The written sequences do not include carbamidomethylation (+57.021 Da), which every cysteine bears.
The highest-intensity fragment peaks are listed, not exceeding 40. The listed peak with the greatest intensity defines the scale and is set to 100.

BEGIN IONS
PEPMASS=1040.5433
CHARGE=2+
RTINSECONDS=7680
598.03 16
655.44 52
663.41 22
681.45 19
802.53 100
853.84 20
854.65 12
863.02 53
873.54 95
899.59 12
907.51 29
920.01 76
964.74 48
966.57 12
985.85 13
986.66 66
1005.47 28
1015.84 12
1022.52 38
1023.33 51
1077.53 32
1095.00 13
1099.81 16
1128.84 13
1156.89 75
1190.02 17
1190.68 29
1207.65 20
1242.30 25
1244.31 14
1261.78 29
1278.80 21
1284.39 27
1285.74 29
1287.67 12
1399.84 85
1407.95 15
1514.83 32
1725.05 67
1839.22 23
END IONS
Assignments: y6 (655.44) | y7 +F (802.53) | y8 +A (873.54) | y9 +L (986.66) | y10 +L (1099.81) | y11 +G (1156.89) | y12 +E (1285.74) | y13 +N (1399.84) | y14 +D (1514.83) | y16 +PL (1725.05) | y16 2+ (863.02) | y17 +N (1839.22) | y17 2+ (920.01) | b6 (681.45) | b11 (1207.65) | b12 +A (1278.80) | b6-H2O (663.41) | b8-NH3 (907.51) | b11-NH3 (1190.68) | b12-NH3 (1261.78) | b13-H2O (1407.95)
Leading candidate: QINPLDNEGLLAFGSDLQK[+8.0142] [99%]
PTMs: a heavy SILAC label on K19
Intensity explained: 70%
Backbone bonds with an ion: 11 of 18
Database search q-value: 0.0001
Protein's organism: Staphylococcus aureus
Order not shown by the fragments: Q1-I2, P4-L5, G14-K19

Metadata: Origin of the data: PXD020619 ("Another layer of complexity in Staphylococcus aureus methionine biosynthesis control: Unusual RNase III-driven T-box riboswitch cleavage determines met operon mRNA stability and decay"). The sample under study is from Staphylococcus aureus subsp. aureus str. Newman. Enzyme used for proteolysis: trypsin. Fragmentation = CID. Fragment m/z values are accurate only to about 0.5.